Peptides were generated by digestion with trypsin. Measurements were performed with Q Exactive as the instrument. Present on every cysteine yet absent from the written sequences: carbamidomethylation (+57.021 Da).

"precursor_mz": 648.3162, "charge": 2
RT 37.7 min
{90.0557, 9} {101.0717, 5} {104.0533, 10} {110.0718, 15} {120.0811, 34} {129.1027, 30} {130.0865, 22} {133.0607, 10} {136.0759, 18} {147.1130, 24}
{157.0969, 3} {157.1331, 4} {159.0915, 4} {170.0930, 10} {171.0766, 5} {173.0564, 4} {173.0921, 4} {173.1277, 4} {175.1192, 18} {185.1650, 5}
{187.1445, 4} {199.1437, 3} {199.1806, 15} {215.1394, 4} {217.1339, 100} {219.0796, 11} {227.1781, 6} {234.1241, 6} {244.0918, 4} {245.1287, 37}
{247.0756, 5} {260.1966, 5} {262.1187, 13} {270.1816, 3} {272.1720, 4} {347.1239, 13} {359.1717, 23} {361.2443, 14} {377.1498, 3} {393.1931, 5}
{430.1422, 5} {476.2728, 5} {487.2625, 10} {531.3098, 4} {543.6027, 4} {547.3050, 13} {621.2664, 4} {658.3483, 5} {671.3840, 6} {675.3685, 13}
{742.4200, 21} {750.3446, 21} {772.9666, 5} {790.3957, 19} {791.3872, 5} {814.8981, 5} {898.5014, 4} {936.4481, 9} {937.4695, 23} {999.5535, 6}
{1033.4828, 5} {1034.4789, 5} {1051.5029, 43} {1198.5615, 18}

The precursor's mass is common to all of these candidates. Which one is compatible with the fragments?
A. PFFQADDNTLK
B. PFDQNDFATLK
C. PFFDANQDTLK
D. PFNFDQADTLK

PFNFDQADTLK, option D. A count of matched b and y ions gives 6 for A, 6 for B, 7 for C and 12 for D.

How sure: almost certain, 99%
Explained peaks: y1+ at 147.11, y2+ at 260.20, y3+ at 361.24, y4+ at 476.27, y5+ at 547.31, y6+ at 675.37, y7+ at 790.40, y8+ at 937.47, y9+ at 1051.50, b2+ at 245.13, b3+ at 359.17, b5+ at 621.27, y1-H2O+ at 129.10, y1-NH3+ at 130.09, y6-NH3+ at 658.35, y9-NH3+ at 1034.48, a2+ at 217.13, internal-TL-CO at 187.14, internal-TL at 215.14, internal-FN-CO at 234.12, internal-DQ at 244.09, internal-FN at 262.12, immonium Q at 101.07, immonium F at 120.08